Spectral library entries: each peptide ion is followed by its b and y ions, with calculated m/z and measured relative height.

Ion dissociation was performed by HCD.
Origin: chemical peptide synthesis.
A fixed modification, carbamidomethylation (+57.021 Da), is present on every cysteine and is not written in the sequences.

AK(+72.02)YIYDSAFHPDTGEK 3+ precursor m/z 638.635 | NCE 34
[1366.591] 409 [y12+]
[1203.528] 255 [y11+]
[1088.501] 203 [y10+]
[1001.469] 97 [y9+]
[930.432] 220 [y8+]
[821.873] 35 [y14++]
[783.363] 302 [y7+]
[740.841] 78 [b12++]
[740.341] 131 [y13++]
[683.799] 353 [y12++]
[646.304] 999 [y6+]
[602.267] 146 [y11++]
[549.251] 127 [y5+]
[544.754] 121 [y10++]
[501.238] 66 [y9++]
[465.719] 36 [y8++]
[435.224] 348 [b3+]
[434.225] 298 [y4+]
[392.185] 160 [y7++]
[333.177] 66 [y3+]
[276.155] 35 [y2+]
[272.160] 869 [b2+]
[147.113] 339 [y1+]

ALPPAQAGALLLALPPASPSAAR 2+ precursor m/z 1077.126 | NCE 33
[1575.922] 42 [y17+]
[1504.885] 60 [y16+]
[1447.863] 21 [y15+]
[1376.826] 62 [y14+]
[1263.742] 123 [y13+]
[1187.715] 27 [b13+]
[1150.658] 211 [y12+]
[1116.678] 97 [b12+]
[1037.574] 199 [y11+]
[1003.594] 133 [b11+]
[985.065] 78 [y21++]
[966.537] 194 [y10+]
[890.509] 62 [b10+]
[853.453] 999 [y9+]
[777.425] 56 [b9+]
[756.400] 49 [y8+]
[706.388] 153 [b8+]
[659.347] 13 [y7+]
[649.367] 27 [b7+]
[588.310] 45 [y6+]
[578.330] 32 [b6+]
[501.278] 61 [y5+]
[317.193] 17 [y3+]
[282.181] 18 [b3+]
[185.128] 27 [b2+]
[175.119] 75 [y1+]

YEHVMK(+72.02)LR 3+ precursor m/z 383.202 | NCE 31
[718.428] 741 [y5+]
[660.281] 92 [b5+]
[619.360] 999 [y4+]
[529.241] 172 [b4+]
[492.768] 407 [y7++]
[488.319] 966 [y3+]
[430.172] 616 [b3+]
[428.247] 541 [y6++]
[359.718] 20 [y5++]
[310.183] 131 [y4++]
[293.113] 21 [b2+]
[288.203] 696 [y2+]
[244.663] 7 [y3++]
[215.590] 39 [b3++]
[175.119] 683 [y1+]
[144.605] 29 [y2++]

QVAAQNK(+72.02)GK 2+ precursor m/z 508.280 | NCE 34
[498.267] 200 [b5+]
[404.250] 200 [y3+]
[370.208] 75 [b4+]
[299.171] 970 [b3+]
[228.134] 158 [b2+]
[204.134] 153 [y2+]
[147.113] 999 [y1+]

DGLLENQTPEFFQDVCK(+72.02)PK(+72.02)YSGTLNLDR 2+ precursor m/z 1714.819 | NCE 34
[1335.690] 999 [y11+]
[875.458] 306 [y8+]
[517.273] 248 [y4+]
[286.140] 327 [b3+]
[175.119] 355 [y1+]

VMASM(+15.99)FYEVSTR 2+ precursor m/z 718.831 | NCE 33
[1337.586] 53 [y11+]
[1206.546] 440 [y10+]
[1135.509] 302 [y9+]
[1048.477] 198 [y8+]
[901.441] 982 [y7+]
[754.373] 753 [y6+]
[591.310] 447 [y5+]
[568.258] 41 [y9++]
[524.742] 44 [y8++]
[462.267] 338 [y4+]
[389.185] 106 [b4+]
[363.199] 299 [y3+]
[302.153] 120 [b3+]
[276.167] 58 [y2+]
[231.116] 999 [b2+]
[175.119] 659 [y1+]

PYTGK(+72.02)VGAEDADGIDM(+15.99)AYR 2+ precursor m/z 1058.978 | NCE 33
[1498.648] 328 [y14+]
[1399.579] 680 [y13+]
[1342.558] 117 [y12+]
[1276.569] 117 [b12+]
[1271.521] 214 [y11+]
[1142.478] 203 [y10+]
[1027.451] 362 [y9+]
[956.414] 237 [y8+]
[841.387] 526 [y7+]
[718.377] 398 [b6+]
[671.282] 150 [y5+]
[619.309] 863 [b5+]
[556.255] 403 [y4+]
[419.193] 283 [b4+]
[409.219] 199 [y3+]
[362.171] 865 [b3+]
[338.182] 202 [y2+]
[261.123] 999 [b2+]
[175.119] 694 [y1+]

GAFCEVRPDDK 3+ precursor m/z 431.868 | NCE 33
[1018.462] 382 [y8+]
[858.432] 656 [y7+]
[729.389] 459 [y6+]
[630.321] 203 [y5+]
[583.269] 261 [y9++]
[509.735] 920 [y8++]
[474.219] 210 [y4+]
[429.719] 99 [y7++]
[377.167] 28 [y3+]
[365.198] 90 [y6++]
[262.140] 999 [y2+]
[189.087] 80 [y3++]
[147.113] 580 [y1+]
[129.066] 333 [b2+]

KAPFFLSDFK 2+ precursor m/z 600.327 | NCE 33
[1071.551] 598 [y9+]
[1000.514] 999 [y8+]
[906.472] 175 [b8+]
[903.461] 481 [y7+]
[756.393] 582 [y6+]
[609.324] 262 [y5+]
[500.761] 568 [y8++]
[496.240] 313 [y4+]
[294.181] 887 [y2+]
[200.139] 270 [b2+]
[147.113] 997 [y1+]

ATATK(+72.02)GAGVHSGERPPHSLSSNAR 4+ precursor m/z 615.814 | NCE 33
[1065.544] 91 [y10+]
[1058.536] 61 [y20++]
[958.478] 726 [y19++]
[929.967] 153 [y18++]
[894.448] 277 [y17++]
[871.438] 22 [y8+]
[865.938] 95 [y16++]
[816.404] 999 [y15++]
[797.070] 27 [y23+++]
[763.388] 564 [y22+++]
[747.874] 901 [y14++]
[739.709] 590 [y21+++]
[734.379] 163 [y7+]
[706.026] 778 [y20+++]
[704.358] 269 [y13++]
[675.847] 27 [y12++]
[647.347] 29 [y6+]
[639.321] 808 [y19+++]
[620.314] 50 [y18+++]
[620.302] 50 [b13++]
[611.326] 80 [y11++]
[596.635] 122 [y17+++]
[555.781] 60 [b12++]
[544.605] 252 [y15+++]
[534.263] 58 [y5+]
[533.275] 57 [y10++]
[175.119] 151 [y1+]
[173.092] 342 [b2+]

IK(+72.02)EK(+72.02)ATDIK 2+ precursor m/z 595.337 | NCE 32
[1076.583] 298 [y8+]
[930.478] 59 [b7+]
[876.467] 999 [y7+]
[747.425] 296 [y6+]
[714.403] 33 [b5+]
[643.366] 46 [b4+]
[547.309] 111 [y5+]
[538.795] 302 [y8++]
[476.271] 165 [y4+]
[443.250] 147 [b3+]
[408.229] 7 [b6++]
[375.224] 54 [y3+]
[374.216] 22 [y6++]
[314.207] 429 [b2+]
[260.197] 467 [y2+]
[147.113] 750 [y1+]

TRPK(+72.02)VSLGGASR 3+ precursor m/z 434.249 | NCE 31
[854.509] 19 [b7+]
[746.416] 7 [y8+]
[741.425] 198 [b6+]
[654.393] 114 [b5+]
[647.347] 176 [y7+]
[600.346] 19 [y11++]
[560.315] 168 [y6+]
[555.325] 191 [b4+]
[447.231] 999 [y5+]
[427.758] 35 [b7++]
[390.210] 232 [y4+]
[371.216] 129 [b6++]
[333.188] 85 [y3+]
[327.700] 34 [b5++]
[324.177] 4 [y7++]
[280.661] 32 [y6++]
[278.166] 160 [b4++]
[262.151] 73 [y2+]
[258.156] 197 [b2+]
[224.119] 55 [y5++]
[195.608] 9 [y4++]
[175.119] 643 [y1+]
[167.098] 6 [y3++]

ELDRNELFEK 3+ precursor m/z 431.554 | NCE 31
[1017.500] 10 [b8+]
[870.432] 12 [b7+]
[779.393] 5 [y6+]
[757.348] 37 [b6+]
[665.350] 59 [y5+]
[628.305] 72 [b5+]
[582.306] 126 [y9++]
[536.308] 280 [y4+]
[525.764] 310 [y8++]
[468.251] 246 [y7++]
[423.224] 999 [y3+]
[390.200] 24 [y6++]
[314.656] 13 [b5++]
[276.155] 339 [y2+]
[268.658] 12 [y4++]
[243.134] 28 [b2+]
[212.116] 69 [y3++]
[147.113] 881 [y1+]